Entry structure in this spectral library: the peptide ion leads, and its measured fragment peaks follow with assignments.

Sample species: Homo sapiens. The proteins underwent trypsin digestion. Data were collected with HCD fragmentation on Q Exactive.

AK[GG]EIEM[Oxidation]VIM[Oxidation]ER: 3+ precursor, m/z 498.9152
(101.072, 0.081)
(102.056, 0.232) <immonium E>
(110.072, 1.000)
(115.051, 0.100)
(120.081, 0.339)
(123.081, 0.076)
(129.066, 0.100)
(129.103, 0.587)
(130.087, 0.342)
(136.076, 0.206)
(138.067, 0.109)
(141.103, 0.146)
(143.118, 0.249)
(147.113, 0.396)
(157.134, 0.128)
(164.119, 0.075)
(169.086, 0.130)
(171.113, 0.087)
(173.129, 0.106)
(175.119, 0.399) <y1>
(185.165, 0.107)
(189.160, 0.089)
(197.128, 0.086)
(199.181, 0.182)
(200.139, 0.115)
(201.124, 0.138)
(209.140, 0.669)
(213.160, 0.085)
(214.119, 0.072)
(215.139, 0.152)
(218.014, 0.072)
(218.029, 0.210)
(219.116, 0.085)
(223.156, 0.069)
(232.141, 0.077)
(233.165, 0.094)
(237.135, 0.422)
(240.135, 0.073)
(244.093, 0.231)
(255.145, 0.179)
(259.075, 0.094)
(260.197, 0.077)
(271.141, 0.161)
(272.172, 0.071)
(277.086, 0.103)
(282.645, 0.071) <y4++>
(295.116, 0.077)
(304.162, 0.089) <y2>
(314.183, 0.079) <b2>
(333.178, 0.152)
(387.199, 0.213) <y3-CH4SO>
(443.227, 0.109) <b3>
(451.197, 0.352) <y3>
(456.274, 0.113)
(482.273, 0.186)
(547.312, 0.099)
(556.311, 0.074) <b4>
(564.282, 0.399) <y4>
(599.353, 0.214) <y5-CH4SO>
(605.343, 0.076)
(663.353, 0.221) <y5>
(685.353, 0.133) <b5>
(759.465, 0.321)
(858.530, 0.143)
Confidence: very strong

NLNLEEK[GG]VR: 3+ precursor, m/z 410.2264
(101.072, 0.176)
(102.056, 0.222) <immonium E>
(109.066, 0.181)
(110.072, 0.483)
(115.051, 0.257)
(120.081, 0.399)
(123.081, 0.260)
(129.103, 0.589)
(130.087, 0.240)
(136.076, 0.333)
(138.092, 0.092)
(141.103, 0.363)
(143.118, 0.429)
(147.113, 0.261)
(155.082, 0.108)
(155.118, 0.170)
(157.134, 0.578)
(169.086, 0.138)
(171.113, 0.103)
(175.119, 0.629) <y1>
(183.113, 0.474)
(185.129, 0.260)
(189.160, 0.154)
(198.113, 0.320)
(199.181, 0.182)
(200.140, 1.000) <a2>
(201.124, 0.210)
(211.108, 0.182) <b2-NH3>
(218.148, 0.244)
(224.014, 0.099)
(228.135, 0.405) <b2>
(256.129, 0.106)
(270.019, 0.097)
(272.197, 0.117)
(274.188, 0.445) <y2>
(285.672, 0.146)
(288.030, 0.313)
(299.172, 0.117)
(311.159, 0.143)
(312.178, 0.277)
(314.184, 0.096) <a3>
(316.681, 0.154)
(329.986, 0.122)
(336.195, 0.158)
(342.179, 0.103) <b3>
(350.194, 0.102)
(367.106, 0.278)
(370.206, 0.195)
(392.169, 0.153)
(438.255, 0.119)
(451.268, 0.095)
(486.780, 0.116)
(516.328, 0.154) <y3>
(522.305, 0.190)
(570.364, 0.098)
(571.364, 0.110)
(621.310, 0.113)
(634.360, 0.096)
(635.366, 0.099)
(641.401, 0.134)
(645.370, 0.293) <y4>
(650.362, 0.159)
(706.400, 0.127)
(774.410, 0.275) <y5>
Confidence: very strong

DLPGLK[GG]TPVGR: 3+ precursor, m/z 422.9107
(110.072, 0.131)
(113.060, 0.023)
(115.051, 0.019)
(120.081, 0.098)
(123.081, 0.055)
(127.087, 0.023)
(129.103, 0.101)
(130.087, 0.050)
(136.076, 0.046)
(141.103, 0.040)
(143.118, 0.146)
(147.113, 0.037)
(155.082, 0.084)
(156.102, 0.020)
(169.086, 0.021)
(169.134, 0.031)
(171.102, 0.018)
(171.113, 0.025)
(175.120, 0.051) <y1>
(183.113, 0.030)
(185.165, 0.030)
(187.145, 0.022)
(189.160, 0.032)
(197.129, 0.019)
(199.181, 0.060)
(201.112, 0.034)
(201.124, 0.328) <a2>
(212.129, 0.043)
(213.160, 0.016)
(214.635, 0.050) <y4++>
(219.401, 0.030)
(223.095, 1.000)
(227.176, 0.018)
(229.119, 0.042) <b2>
(232.141, 0.054) <y2>
(243.146, 0.016)
(251.151, 0.021)
(256.203, 0.026)
(261.157, 0.023)
(271.140, 0.016)
(273.042, 0.033)
(293.054, 0.016)
(319.212, 0.020)
(331.209, 0.035) <y3>
(359.114, 0.026)
(359.149, 0.022)
(377.159, 0.022)
(387.111, 0.020)
(387.145, 0.029)
(405.125, 0.030)
(405.156, 0.025)
(405.241, 0.022)
(428.263, 0.147) <y4>
(455.263, 0.016)
(473.310, 0.064)
(494.263, 0.019)
(510.305, 0.021) <internal PGLK[GG]>
(519.808, 0.098) <y9++>
(529.310, 0.056) <y5>
(568.347, 0.022)
(602.364, 0.031)
(747.407, 0.017)
(771.446, 0.025) <y6>
(941.555, 0.025) <y8>
Confidence: very strong

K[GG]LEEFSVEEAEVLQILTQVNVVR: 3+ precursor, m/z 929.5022
(101.072, 0.320) <immonium Q>
(102.056, 0.343) <immonium E>
(110.072, 0.461)
(120.081, 1.000) <immonium F>
(129.067, 0.130)
(129.103, 0.220)
(131.119, 0.143)
(133.086, 0.212)
(136.076, 0.488)
(141.103, 0.159)
(143.118, 0.179)
(147.113, 0.212)
(159.092, 0.219)
(171.113, 0.168)
(173.129, 0.123)
(175.119, 0.951) <y1>
(183.113, 0.154)
(183.150, 0.129)
(185.165, 0.204) <internal VL-CO>
(186.124, 0.128)
(187.108, 0.190) <internal SV>
(187.145, 0.227) <internal LT-CO>
(197.129, 0.152) <internal LT-H2O>
(199.181, 0.164) <internal IL-CO>
(201.087, 0.396) <internal EA>
(201.124, 0.268) <internal VE-CO>
(213.160, 0.227) <internal VL>
(214.155, 0.159) <internal LQ-CO>
(215.140, 0.254) <internal LT>
(227.176, 0.197) <internal IL>
(229.119, 0.300) <internal VE>
(230.114, 0.137) <internal TQ>
(241.082, 0.141) <internal EE-H2O>
(242.150, 0.598) <internal LQ>
(244.093, 0.194)
(259.093, 0.206) <internal EE>
(272.172, 0.195)
(274.188, 0.719) <y2>
(300.156, 0.182) <internal AEV>
(302.401, 0.270)
(330.129, 0.121) <internal EEA>
(341.220, 0.183) <internal VLQ>
(356.229, 0.163) <b2>
(373.256, 0.288) <y3>
(411.771, 0.125)
(487.300, 0.556) <y4>
(530.307, 0.133)
(575.291, 0.304)
(586.369, 0.492) <y5>
(603.288, 0.244) <b9++>
(638.810, 0.162) <b10++>
(639.307, 0.166) <b10++ isotope>
(646.330, 0.238)
(694.325, 0.132) <b11-H2O++>
(703.330, 0.255) <b11++>
(714.429, 0.531) <y6>
(759.415, 0.154)
(761.386, 0.207) <b5>
(815.477, 0.960) <y7>
(947.486, 0.178) <b7>
(1041.649, 0.490) <y9>
(1169.705, 0.441) <y10>
(1282.782, 0.193) <y11>
(1405.648, 0.127) <b11>
Confidence: very strong